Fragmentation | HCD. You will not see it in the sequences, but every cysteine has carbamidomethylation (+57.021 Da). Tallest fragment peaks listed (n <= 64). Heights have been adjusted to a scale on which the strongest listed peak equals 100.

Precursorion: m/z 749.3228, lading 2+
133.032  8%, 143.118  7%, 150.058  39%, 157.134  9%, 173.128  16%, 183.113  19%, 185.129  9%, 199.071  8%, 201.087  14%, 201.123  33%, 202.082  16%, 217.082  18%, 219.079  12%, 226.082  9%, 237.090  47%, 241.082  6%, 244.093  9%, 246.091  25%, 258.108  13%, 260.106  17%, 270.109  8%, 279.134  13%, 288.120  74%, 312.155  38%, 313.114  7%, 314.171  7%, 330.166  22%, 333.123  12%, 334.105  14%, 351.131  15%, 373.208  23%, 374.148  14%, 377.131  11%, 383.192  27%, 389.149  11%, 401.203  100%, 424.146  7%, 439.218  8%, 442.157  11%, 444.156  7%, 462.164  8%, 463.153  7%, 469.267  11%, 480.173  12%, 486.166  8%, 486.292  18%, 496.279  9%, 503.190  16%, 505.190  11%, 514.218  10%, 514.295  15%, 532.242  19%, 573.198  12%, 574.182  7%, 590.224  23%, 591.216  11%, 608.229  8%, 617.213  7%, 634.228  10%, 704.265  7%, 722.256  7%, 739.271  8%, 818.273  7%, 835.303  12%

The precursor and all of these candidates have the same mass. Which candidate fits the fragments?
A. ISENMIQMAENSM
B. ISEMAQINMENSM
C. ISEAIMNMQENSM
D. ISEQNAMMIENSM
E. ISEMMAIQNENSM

C, which is ISEAIMNMQENSM. b and y ions matched: 6 for A, 7 for B, 10 for C, 6 for D and 6 for E.

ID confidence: high, 99%
Labelled peaks: b4+ = 401.203 | int. SEA = 288.120 | y2+ = 237.090 | y1+ = 150.058 | b3-H2O+ = 312.155 | b2+ = 201.123 | b4-H2O+ = 383.192 | int. MN = 246.091 | a4+ = 373.208 | y5-H2O+ = 590.224 | b3+ = 330.166 | b2-H2O+ = 183.113 | int. SE = 217.082 | a5+ = 486.292 | int. MQ = 260.106 | a2+ = 173.128 | int. NMQE = 503.190 | int. NS = 202.082 | b5+ = 514.295 | y3+ = 351.131 | int. NMQ = 374.148 | y3-NH3+ = 334.105 | int. EA = 201.087 | int. QE = 258.108 | y3-H2O+ = 333.123 | y7-H2O+ = 835.303 | y2-H2O+ = 219.079 | y4+ = 480.173 | y5-NH3+ = 591.216 | int. MNMQ = 505.190 | int. MQE = 389.149 | int. MNM = 377.131 | b5-H2O+ = 496.279 | int. EN-H2O = 226.082 | int. AI-CO = 157.134 | int. AI = 185.129 | int. EN = 244.093 | int. SEA-H2O = 270.109 | y6+ = 739.271 | y5+ = 608.229 | y4-H2O+ = 462.164 | int. SE-H2O = 199.071 | y6-NH3+ = 722.256 | int. EAI = 314.171 | y4-NH3+ = 463.153